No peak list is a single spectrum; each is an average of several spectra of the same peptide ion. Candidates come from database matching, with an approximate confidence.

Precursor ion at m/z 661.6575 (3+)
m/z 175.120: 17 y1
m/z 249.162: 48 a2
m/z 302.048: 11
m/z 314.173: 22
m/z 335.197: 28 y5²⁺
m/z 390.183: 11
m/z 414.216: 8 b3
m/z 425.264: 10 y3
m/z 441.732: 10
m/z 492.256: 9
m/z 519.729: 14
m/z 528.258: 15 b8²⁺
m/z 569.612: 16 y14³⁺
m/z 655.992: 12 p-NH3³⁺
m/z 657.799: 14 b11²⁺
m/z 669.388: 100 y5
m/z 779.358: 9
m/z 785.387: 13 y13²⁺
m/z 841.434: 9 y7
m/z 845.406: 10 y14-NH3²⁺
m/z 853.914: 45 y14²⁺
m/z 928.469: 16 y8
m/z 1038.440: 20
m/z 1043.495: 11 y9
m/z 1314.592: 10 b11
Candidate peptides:
#1 YIHRQNQDSGDPFHIR, probability 99%
PTMs: none | Intensity explained: 78% | Residues the ladder does not order: Y1-I2, R4-Q7, G10-D11, P12-F13, H14-I15

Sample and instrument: Organism: Escherichia coli. Ion dissociation was performed by HCD.